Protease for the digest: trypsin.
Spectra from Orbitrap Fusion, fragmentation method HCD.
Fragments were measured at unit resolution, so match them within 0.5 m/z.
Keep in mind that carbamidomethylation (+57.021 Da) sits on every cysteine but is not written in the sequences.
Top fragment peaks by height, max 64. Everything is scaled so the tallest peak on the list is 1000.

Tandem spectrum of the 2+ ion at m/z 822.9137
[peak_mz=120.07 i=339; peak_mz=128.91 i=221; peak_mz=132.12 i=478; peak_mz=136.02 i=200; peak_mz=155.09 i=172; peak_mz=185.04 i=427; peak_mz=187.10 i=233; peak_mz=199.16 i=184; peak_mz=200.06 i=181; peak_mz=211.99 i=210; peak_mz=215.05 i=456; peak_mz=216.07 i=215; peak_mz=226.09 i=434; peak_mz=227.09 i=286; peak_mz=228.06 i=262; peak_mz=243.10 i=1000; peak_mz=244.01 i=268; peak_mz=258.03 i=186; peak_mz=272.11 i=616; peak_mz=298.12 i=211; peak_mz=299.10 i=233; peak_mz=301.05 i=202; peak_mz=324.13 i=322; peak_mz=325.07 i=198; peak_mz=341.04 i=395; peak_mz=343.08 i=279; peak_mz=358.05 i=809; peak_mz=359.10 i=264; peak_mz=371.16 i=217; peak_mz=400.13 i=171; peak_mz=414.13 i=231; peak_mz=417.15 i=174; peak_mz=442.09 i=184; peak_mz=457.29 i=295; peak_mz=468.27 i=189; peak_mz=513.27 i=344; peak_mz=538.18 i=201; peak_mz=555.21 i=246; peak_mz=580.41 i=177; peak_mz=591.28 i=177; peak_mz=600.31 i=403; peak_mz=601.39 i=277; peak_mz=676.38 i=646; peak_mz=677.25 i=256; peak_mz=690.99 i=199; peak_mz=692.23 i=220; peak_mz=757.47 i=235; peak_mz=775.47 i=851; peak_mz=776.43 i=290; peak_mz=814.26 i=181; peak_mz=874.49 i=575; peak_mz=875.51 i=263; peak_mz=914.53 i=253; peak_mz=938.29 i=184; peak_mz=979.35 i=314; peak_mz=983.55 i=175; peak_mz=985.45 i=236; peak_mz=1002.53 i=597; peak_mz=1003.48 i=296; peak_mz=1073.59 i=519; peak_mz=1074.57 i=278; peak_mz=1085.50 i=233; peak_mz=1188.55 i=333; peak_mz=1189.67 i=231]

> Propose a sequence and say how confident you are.
NQDVDAQVVYNTLR[Label:13C(6)15N(4)] (almost certain)

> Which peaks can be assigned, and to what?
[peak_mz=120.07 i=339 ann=?; peak_mz=128.91 i=221 ann=?; peak_mz=132.12 i=478 ann=?; peak_mz=136.02 i=200 ann=Y immonium; peak_mz=155.09 i=172 ann=?; peak_mz=185.04 i=427 ann=y1; peak_mz=187.10 i=233 ann=?; peak_mz=199.16 i=184 ann=?; peak_mz=200.06 i=181 ann=?; peak_mz=211.99 i=210 ann=?; peak_mz=215.05 i=456 ann=a2; peak_mz=216.07 i=215 ann=?; peak_mz=226.09 i=434 ann=b2-NH3; peak_mz=227.09 i=286 ann=?; peak_mz=228.06 i=262 ann=?; peak_mz=243.10 i=1000 ann=b2; peak_mz=244.01 i=268 ann=?; peak_mz=258.03 i=186 ann=?; peak_mz=272.11 i=616 ann=?; peak_mz=298.12 i=211 ann=y2; peak_mz=299.10 i=233 ann=?; peak_mz=301.05 i=202 ann=?; peak_mz=324.13 i=322 ann=?; peak_mz=325.07 i=198 ann=?; peak_mz=341.04 i=395 ann=b3-NH3; peak_mz=343.08 i=279 ann=?; peak_mz=358.05 i=809 ann=b3; peak_mz=359.10 i=264 ann=b3 isotope; peak_mz=371.16 i=217 ann=?; peak_mz=400.13 i=171 ann=?; peak_mz=414.13 i=231 ann=?; peak_mz=417.15 i=174 ann=?; peak_mz=442.09 i=184 ann=?; peak_mz=457.29 i=295 ann=b4; peak_mz=468.27 i=189 ann=?; peak_mz=513.27 i=344 ann=y4; peak_mz=538.18 i=201 ann=?; peak_mz=555.21 i=246 ann=b5-NH3; peak_mz=580.41 i=177 ann=?; peak_mz=591.28 i=177 ann=?; peak_mz=600.31 i=403 ann=?; peak_mz=601.39 i=277 ann=?; peak_mz=676.38 i=646 ann=y5; peak_mz=677.25 i=256 ann=y5 isotope; peak_mz=690.99 i=199 ann=?; peak_mz=692.23 i=220 ann=?; peak_mz=757.47 i=235 ann=?; peak_mz=775.47 i=851 ann=y6; peak_mz=776.43 i=290 ann=y6 isotope; peak_mz=814.26 i=181 ann=?; peak_mz=874.49 i=575 ann=y7; peak_mz=875.51 i=263 ann=y7 isotope; peak_mz=914.53 i=253 ann=?; peak_mz=938.29 i=184 ann=?; peak_mz=979.35 i=314 ann=?; peak_mz=983.55 i=175 ann=?; peak_mz=985.45 i=236 ann=?; peak_mz=1002.53 i=597 ann=y8; peak_mz=1003.48 i=296 ann=y8 isotope; peak_mz=1073.59 i=519 ann=y9; peak_mz=1074.57 i=278 ann=y9 isotope; peak_mz=1085.50 i=233 ann=?; peak_mz=1188.55 i=333 ann=y10; peak_mz=1189.67 i=231 ann=y10 isotope]

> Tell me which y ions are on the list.
y1, y2, y4, y5, y6, y7, y8, y9 and y10.